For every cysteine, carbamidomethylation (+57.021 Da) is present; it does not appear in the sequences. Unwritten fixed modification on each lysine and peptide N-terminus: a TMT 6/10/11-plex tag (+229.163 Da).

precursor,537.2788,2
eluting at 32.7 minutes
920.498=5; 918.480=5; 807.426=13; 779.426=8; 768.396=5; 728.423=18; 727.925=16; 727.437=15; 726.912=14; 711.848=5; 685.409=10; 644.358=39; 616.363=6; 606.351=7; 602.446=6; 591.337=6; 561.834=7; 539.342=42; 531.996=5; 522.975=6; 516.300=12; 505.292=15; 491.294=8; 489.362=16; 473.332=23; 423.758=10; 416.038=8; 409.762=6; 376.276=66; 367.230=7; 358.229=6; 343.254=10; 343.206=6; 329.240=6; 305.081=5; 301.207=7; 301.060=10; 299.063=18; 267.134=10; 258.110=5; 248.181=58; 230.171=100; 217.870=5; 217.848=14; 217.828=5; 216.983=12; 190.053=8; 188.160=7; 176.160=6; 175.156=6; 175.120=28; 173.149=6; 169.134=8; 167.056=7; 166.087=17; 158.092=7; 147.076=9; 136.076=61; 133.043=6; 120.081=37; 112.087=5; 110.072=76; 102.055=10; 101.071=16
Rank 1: QGTQYTF (prob. 55%)
Precursor neutral mass: 1072.543 Da
Labelled peaks:
230.171,intact tag
136.076,imm(Y)
644.358,b4
120.081,imm(F)
166.087,y1
101.071,imm(Q)
807.426,b5
516.300,b3
267.134,y2
779.426,a5
616.363,a4
358.229,b1

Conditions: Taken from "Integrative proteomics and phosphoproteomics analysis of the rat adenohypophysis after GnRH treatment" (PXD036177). The sample was sourced from Rattus norvegicus. Proteins were proteolysed with trypsin. Instrument used: Q Exactive HF. Fragmentation used: HCD.